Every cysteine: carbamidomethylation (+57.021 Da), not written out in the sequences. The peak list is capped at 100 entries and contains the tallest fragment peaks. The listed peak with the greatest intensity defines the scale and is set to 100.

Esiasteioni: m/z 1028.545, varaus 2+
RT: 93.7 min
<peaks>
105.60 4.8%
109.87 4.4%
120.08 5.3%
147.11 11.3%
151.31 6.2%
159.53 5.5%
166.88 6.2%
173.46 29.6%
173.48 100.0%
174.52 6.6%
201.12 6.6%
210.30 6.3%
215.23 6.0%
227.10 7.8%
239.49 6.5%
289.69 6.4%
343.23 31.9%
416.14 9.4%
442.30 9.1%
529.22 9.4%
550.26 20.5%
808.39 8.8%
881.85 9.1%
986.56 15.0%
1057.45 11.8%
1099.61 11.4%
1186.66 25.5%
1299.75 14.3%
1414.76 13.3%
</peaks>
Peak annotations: 147.11 y1 +K, 343.23 y3 +PV, 442.30 y4 +V, 986.56 y9, 1186.66 y11 +SL, 1299.75 y12 +L, 1414.76 y13 +D, 529.22 b5, 201.12 a2, 416.14 DGNE internal
ID: IDGNELDLSLSNLTEVPVK
Estimated probability: 0.90
Molecular formula: C89H150N22O33 | Theoretical neutral mass: 2055.0736 Da | Intensity explained: 36% | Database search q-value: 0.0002

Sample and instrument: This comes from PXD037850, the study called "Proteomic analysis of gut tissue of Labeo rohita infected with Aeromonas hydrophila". The sample derives from Labeo rohita. Conditions of this sample: material: intestine tissue; treatment: vehicle (PBS injection); time: 48 hours post infection. Digested with trypsin. Precursors were fragmented using HCD; instrument: Orbitrap Fusion.